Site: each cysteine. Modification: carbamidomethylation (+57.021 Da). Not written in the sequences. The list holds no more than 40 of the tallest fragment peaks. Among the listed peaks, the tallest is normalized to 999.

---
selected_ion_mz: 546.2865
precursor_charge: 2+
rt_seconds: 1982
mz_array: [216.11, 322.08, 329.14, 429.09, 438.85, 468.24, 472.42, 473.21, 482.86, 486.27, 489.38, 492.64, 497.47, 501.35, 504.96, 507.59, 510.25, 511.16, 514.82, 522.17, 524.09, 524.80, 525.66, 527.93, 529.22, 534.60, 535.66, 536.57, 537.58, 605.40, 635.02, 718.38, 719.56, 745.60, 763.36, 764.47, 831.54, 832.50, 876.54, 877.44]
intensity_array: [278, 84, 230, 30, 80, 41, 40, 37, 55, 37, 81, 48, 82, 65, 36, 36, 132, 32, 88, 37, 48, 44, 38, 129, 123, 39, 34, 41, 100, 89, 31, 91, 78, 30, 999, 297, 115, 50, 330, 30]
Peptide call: SQLPAWSFR (confidence 90%)
Theoretical neutral mass: 1090.5560 Da; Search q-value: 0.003; Protein match: Flagellar radial spoke protein-like, putative (Tb03.28C22.890, Q57WA5); Observed mass: 1090.558 Da; Order not shown by the fragments: S1-Q2, P4-A5, W6-S7, F8-R9
Labelled peaks:
216.11  b(2)
322.08  y(2)
329.14  b(3)
438.85  y(7)^2
497.47  b(5)
537.58  precursor-H2O^2
763.36  y(6)
764.47  y(6) M+1
876.54  y(7)
877.44  y(7) M+1

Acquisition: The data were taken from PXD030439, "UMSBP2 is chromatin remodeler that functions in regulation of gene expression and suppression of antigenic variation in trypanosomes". Species: Trypanosoma brucei. Sample conditions: material: cell lysate; treatment: affinity pull-down with TbUMSBP2 bait; extract: high-salt eluate, SDS-PAGE gel band, tryptic digest. The digesting enzyme was trypsin. The instrument was LTQ Orbitrap, and the fragmentation method was CID. Expect fragment mass errors of up to 0.5 m/z.